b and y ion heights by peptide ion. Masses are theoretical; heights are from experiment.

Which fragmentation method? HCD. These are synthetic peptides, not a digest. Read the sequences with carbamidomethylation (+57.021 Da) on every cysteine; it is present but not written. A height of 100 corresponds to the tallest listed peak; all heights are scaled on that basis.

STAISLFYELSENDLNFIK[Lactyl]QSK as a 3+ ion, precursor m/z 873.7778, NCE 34
147.1128	12	y1
189.0870	18	b2
234.1448	28	y2
260.1241	35	b3
338.2054	1	y5^2
362.2034	35	y3
373.2082	10	b4
411.7396	2	y6^2
460.2402	11	b5
562.3195	100	y4
573.3243	6	b6
675.4036	51	y5
720.3926	6	b7
822.4720	41	y6
883.4560	3	b8
936.5149	65	y7
1012.4986	6	b9
1049.5990	22	y8
1125.5826	1	b10
1164.6259	14	y9
1193.5942	1	b20^2
1278.6688	18	y10
1407.7114	10	y11
1494.7434	19	y12
1607.8275	7	y13
1736.8701	2	y14
1899.9335	1	y15

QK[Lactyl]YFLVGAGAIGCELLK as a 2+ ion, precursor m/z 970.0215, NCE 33
147.1128	100	y1
260.1969	30	y2
329.1819	22	b2
373.2809	22	y3
480.7628	19	y9^2
502.3235	25	y4
719.3756	25	y6
960.5182	17	y9
1088.5769	80	y11

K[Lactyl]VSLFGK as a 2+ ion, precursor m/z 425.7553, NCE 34
147.1128	46	y1
204.1343	100	y2
276.1630	10	y5^2
300.1918	18	b2
351.2027	94	y3
387.2238	16	b3
464.2867	12	y4
551.3188	80	y5
650.3872	27	y6

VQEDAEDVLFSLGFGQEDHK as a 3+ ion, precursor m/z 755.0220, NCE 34
147.1128	13	y1
228.1343	45	b2
284.1717	29	y2
357.1768	7	b3
399.1987	12	y3
459.2092	7	y8^2
515.7513	6	y9^2
559.2673	7	y10^2
632.8015	6	y11^2
713.3213	26	y6
787.3104	21	b7
860.3897	24	y7
886.3788	12	b8
917.4112	100	y8
999.4630	10	b9
1018.4658	7	y18^2
1030.4952	31	y9
1117.5272	60	y10
1264.5957	45	y11
1377.6797	22	y12
1476.7482	7	y13

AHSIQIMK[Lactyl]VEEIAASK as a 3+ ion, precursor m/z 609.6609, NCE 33
105.0553	1	b2^2
147.1128	17	y1
209.1033	27	b2
234.1448	30	y2
245.1552	1	y5^2
269.1426	7	b5^2
296.1353	20	b3
305.1819	36	y3
325.6847	2	b6^2
376.2191	49	y4
391.2049	17	b7^2
409.2194	16	b4
423.7320	1	y8^2
489.3031	29	y5
491.2629	7	b8^2
523.7900	4	y9^2
537.2780	76	b5
540.7972	1	b9^2
589.3103	4	y10^2
618.3457	37	y6
650.3621	90	b6
726.3818	1	b12^2
747.3883	100	y7
781.4025	58	b7
846.4567	91	y8
981.5186	25	b8
1046.5729	41	y9
1080.5870	5	b9
1177.6133	9	y10
1209.6296	1	b10
1290.6974	1	y11
1338.6722	3	b11

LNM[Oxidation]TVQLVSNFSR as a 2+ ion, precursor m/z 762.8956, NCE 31
175.1190	37	y1
228.1343	24	b2
262.1510	11	y2
375.1697	13	b3
409.2194	9	y3
475.7563	1	y8^2
476.2173	12	b4
523.2623	12	y4
575.2858	2	b5
610.2944	57	y5
649.3321	11	y11^2
703.3444	5	b6
706.3536	9	y12^2
709.3628	37	y6
816.4284	2	b7
822.4468	40	y7
915.4968	1	b8
950.5054	100	y8
1049.5739	35	y9
1116.5718	1	b10
1150.6215	31	y10
1297.6569	28	y11
1411.6998	1	y12

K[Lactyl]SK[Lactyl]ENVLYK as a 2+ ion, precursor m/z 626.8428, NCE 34
147.1128	52	y1
288.1554	27	b2
310.1761	71	y2
366.1821	5	b5^2
415.7163	6	b6^2
423.2602	41	y3
488.2715	16	b3
522.3286	8	y4
617.3141	13	b4
636.3715	25	y5
765.4141	36	y6
830.4254	30	b6
943.5095	16	b7
965.5302	73	y7
1052.5623	100	y8